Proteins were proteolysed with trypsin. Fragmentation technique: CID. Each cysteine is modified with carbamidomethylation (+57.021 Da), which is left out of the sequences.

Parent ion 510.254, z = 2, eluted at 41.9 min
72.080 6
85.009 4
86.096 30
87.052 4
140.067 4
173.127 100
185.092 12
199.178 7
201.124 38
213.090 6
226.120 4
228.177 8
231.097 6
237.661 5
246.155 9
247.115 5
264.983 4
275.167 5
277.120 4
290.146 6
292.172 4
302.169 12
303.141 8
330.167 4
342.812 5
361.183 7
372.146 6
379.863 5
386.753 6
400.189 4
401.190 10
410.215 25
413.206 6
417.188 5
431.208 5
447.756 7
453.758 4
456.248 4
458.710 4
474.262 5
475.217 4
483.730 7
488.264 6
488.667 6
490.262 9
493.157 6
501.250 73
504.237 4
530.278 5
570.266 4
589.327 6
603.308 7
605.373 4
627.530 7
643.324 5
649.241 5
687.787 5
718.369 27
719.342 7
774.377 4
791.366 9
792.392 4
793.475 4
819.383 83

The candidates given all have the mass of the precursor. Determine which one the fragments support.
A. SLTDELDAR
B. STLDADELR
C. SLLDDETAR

A. Matched b and y ions per candidate: 7 for A, 2 for B and 3 for C.

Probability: 0.99
Peak annotations:
173.127	a2
819.383	y7
501.250	parent-H2O++
201.124	b2
86.096	immonium L/I
302.169	b3
401.190	y7-H2O++
246.155	y2
361.183	y3
603.308	y5
474.262	y4
330.167	int(LTD)
456.248	y4-H2O